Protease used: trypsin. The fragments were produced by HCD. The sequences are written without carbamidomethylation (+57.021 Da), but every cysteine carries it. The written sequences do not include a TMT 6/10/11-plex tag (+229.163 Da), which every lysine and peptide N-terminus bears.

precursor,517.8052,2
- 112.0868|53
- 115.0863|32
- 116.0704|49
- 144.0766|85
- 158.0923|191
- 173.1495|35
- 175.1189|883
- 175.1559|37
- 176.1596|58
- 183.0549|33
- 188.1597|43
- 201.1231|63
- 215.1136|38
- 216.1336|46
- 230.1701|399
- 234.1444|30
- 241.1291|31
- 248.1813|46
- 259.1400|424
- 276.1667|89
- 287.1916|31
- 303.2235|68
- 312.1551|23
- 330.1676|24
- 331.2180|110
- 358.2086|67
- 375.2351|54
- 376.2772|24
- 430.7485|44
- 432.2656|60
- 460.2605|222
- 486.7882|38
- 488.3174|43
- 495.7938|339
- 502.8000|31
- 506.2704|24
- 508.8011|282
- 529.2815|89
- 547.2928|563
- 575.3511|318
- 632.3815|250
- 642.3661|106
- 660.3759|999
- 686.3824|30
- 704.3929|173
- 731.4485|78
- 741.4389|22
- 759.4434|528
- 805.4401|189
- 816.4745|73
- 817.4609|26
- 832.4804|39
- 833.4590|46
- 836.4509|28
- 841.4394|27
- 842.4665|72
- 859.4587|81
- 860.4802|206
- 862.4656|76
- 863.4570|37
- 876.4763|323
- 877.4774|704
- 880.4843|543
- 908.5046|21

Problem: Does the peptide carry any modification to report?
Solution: No modification to report.

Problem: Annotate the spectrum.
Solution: 660.3759 (b4), 175.1189 (y1), 547.2928 (b3), 759.4434 (b5), 259.1400 (y2-NH3), 230.1701 (tag ion), 575.3511 (y5), 508.8011 (precursor-H2O 2+), 632.3815 (a4), 460.2605 (b2), 158.0923 (y1-NH3), 704.3929 (y6), 331.2180 (b1), 642.3661 (b4-H2O), 529.2815 (b3-H2O), 276.1667 (y2), 731.4485 (a5), 303.2235 (a1), 358.2086 (y3-NH3), 201.1231 (SL internal), 432.2656 (a2), 375.2351 (y3), 112.0868 (Imm-R-NH3), 488.3174 (y4), 686.3824 (y6-H2O), 330.1676 (ESL internal), 312.1551 (ESL-H2O internal), 741.4389 (b5-H2O)

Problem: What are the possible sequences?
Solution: TESLVTR
Certainty: confident

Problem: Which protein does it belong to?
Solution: Amino acid transporter heavy chain SLC3A2 (Slc3a2, P10852, Mus musculus), residues 309 to 315.